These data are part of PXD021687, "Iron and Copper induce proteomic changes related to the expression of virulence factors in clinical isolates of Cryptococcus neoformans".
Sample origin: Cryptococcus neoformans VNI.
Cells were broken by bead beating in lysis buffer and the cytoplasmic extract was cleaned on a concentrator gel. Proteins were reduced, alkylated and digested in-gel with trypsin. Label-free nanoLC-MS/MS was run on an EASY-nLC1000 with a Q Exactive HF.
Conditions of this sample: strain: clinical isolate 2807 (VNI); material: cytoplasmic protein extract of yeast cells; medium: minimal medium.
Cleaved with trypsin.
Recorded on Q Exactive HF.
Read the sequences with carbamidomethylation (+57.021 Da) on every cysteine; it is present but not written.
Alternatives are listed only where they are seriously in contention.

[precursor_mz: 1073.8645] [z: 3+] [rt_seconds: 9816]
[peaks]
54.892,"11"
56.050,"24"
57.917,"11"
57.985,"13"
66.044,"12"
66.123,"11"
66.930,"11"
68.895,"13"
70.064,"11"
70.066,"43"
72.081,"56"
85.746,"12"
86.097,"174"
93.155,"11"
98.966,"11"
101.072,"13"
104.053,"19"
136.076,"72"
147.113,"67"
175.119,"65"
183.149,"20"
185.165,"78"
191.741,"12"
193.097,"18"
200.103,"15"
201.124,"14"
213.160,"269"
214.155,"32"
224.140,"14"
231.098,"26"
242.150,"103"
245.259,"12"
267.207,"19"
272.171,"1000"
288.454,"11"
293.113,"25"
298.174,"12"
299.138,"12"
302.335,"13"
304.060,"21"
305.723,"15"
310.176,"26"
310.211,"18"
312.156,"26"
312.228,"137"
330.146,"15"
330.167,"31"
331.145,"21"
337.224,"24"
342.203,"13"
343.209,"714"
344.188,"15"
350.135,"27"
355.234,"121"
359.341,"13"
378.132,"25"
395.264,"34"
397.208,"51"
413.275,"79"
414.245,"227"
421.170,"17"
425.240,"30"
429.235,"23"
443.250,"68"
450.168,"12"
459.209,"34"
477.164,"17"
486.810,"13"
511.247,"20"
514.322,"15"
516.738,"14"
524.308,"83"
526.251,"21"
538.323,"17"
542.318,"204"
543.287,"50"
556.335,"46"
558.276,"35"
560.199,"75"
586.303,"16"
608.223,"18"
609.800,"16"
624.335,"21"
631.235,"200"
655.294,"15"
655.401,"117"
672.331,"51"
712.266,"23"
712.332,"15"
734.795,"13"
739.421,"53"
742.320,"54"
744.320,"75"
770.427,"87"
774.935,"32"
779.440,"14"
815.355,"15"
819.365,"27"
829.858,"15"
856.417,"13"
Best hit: VIVTEIDPINALQAAMAGYEVTTM[Oxidation]EEAAPR
Conf.: fairly confident, 85%
Other contenders: VIVTEIDPINALQAAM[Oxidation]AGYEVTTMEEAAPR [doubtful, 5%]
The fragments leave the site open.
PTMs: oxidation on M24; Molecular formula: C139H227N35O48S2; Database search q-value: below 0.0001; Protein: Adenosylhomocysteinase (CNAG_00886, J9VRJ9); Residues: 238-267; Measured neutral mass: 3218.572 Da; Order not shown by the fragments: V1-I2, P8-T23
Explained peaks (best match): 175.119 (y1+), 272.171 (y2+), 343.209 (y3+), 414.245 (y4+), 543.287 (y5+), 672.331 (y6+), 819.365 (y7+), 213.160 (b2+), 312.228 (b3+), 413.275 (b4+), 542.318 (b5+), 655.401 (b6+), 770.427 (b7+), 856.417 (y8-CH4SO+), 395.264 (b4-H2O+), 524.308 (b5-H2O+), 185.165 (a2+), 514.322 (a5+), 200.103 (internal-QA), 201.124 (internal-VT), 214.155 (internal-LQ-CO), 231.098 (internal-TE), 242.150 (internal-LQ), 293.113 (internal-YE), 312.156 (internal-VTE-H2O), 330.167 (internal-VTE), 331.145 (internal-AMAG), 350.135 (internal-GYE), 378.132 (internal-TM[Oxidation]E), 421.170 (internal-AGYE), 443.250 (internal-IVTE), 459.209 (internal-TEID), 477.164 (internal-M[Oxidation]EEA), 70.066 (immonium P), 72.081 (immonium V), 86.097 (immonium L/I), 101.072 (immonium Q), 104.053 (immonium M), 136.076 (immonium Y)